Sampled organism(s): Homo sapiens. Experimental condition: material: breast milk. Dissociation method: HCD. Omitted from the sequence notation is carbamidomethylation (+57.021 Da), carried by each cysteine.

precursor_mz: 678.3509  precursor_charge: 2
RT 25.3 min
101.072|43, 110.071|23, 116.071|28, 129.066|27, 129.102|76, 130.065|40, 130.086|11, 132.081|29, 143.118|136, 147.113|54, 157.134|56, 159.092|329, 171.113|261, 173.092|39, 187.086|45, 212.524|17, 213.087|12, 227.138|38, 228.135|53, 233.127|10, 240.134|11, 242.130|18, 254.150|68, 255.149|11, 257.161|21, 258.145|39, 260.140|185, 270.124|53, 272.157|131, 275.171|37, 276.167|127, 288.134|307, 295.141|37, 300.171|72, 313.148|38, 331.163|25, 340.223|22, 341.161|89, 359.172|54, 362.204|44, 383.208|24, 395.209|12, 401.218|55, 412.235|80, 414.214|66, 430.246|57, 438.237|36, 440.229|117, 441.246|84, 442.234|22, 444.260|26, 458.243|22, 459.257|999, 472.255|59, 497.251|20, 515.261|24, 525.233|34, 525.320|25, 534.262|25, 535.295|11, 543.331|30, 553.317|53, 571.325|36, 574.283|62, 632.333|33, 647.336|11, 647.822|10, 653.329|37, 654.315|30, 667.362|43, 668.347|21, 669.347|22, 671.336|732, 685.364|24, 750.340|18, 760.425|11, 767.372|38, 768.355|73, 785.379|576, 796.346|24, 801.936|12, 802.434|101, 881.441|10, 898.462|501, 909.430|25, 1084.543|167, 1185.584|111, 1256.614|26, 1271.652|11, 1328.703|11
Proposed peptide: VATWLNPDPSQK
P(correct): 99%
Modified residues: none
Chemical formula: C61H94N16O19
Theoretical neutral mass: 1354.6881 Da
Precursor error: -0.6 ppm
Intensity explained: 83%
Order not fixed by the main ion series: V1-A2
Fragment assignments:
101.072: immonium Q
129.102: y1-H2O
130.086: y1-NH3
143.118: a2
147.113: y1
159.092: immonium W
171.113: b2
173.092: int. AT
213.087: int. PD
228.135: int. LN
254.150: b3-H2O
257.161: y2-H2O
258.145: y2-NH3
260.140: int. TW-CO
270.124: int. TW-H2O
275.171: y2
288.134: int. TW
300.171: int. WL
341.161: int. ATW-H2O
359.172: int. ATW
362.204: y3
383.208: int. TWL-H2O
401.218: int. TWL
414.214: int. WLN
430.246: a4
440.229: b4-H2O
441.246: y4-H2O
442.234: y4-NH3
458.243: b4
459.257: y4
472.255: int. ATWL
515.261: int. TWLN
525.233: int. PDPSQ
534.262: y9-NH3++
543.331: a5
553.317: b5-H2O
571.325: b5
574.283: y5
653.329: y6-H2O
654.315: y6-NH3
667.362: b6-H2O
668.347: b6-NH3
669.347: p-H2O++
671.336: y6
685.364: b6
767.372: y7-H2O
768.355: y7-NH3
785.379: y7
881.441: y8-NH3
898.462: y8
1084.543: y9
1185.584: y10